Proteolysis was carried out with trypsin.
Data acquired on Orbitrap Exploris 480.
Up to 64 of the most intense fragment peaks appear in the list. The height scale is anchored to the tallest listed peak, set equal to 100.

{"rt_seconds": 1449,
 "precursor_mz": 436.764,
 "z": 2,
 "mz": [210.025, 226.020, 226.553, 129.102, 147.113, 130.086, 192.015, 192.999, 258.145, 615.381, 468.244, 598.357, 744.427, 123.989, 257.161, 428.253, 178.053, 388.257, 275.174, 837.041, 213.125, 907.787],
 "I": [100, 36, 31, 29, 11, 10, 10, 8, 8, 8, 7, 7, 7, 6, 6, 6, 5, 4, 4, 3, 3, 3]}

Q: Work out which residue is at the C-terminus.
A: Lysine, written K.

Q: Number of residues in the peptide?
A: The peptide is 7 residues long.

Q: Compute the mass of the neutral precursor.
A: Subtract 1.00728 from the m/z and multiply the result by 2: 871.513 Da.

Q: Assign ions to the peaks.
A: 147.113 [y1+ +K], 275.174 [y2+ +Q], 388.257 [y3+ +L], 615.381 [y5+ +NL], 744.427 [y6+ +E], 258.145 [b2+ +KE], 598.357 [b5+ +NLL], 129.102 [y1-H2O+], 130.086 [y1-NH3+], 257.161 [y2-H2O+], 468.244 [b4-NH3+], 428.253 [prec-NH3++]

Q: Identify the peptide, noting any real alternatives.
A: KENLLQK [0.99]

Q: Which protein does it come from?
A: Thiamine ABC transporter substrate-binding protein (ENU12_00340, A0A7V4CLC8, Fervidobacterium pennivorans), residues 92 to 98 (other genes whose proteins hold it: 2).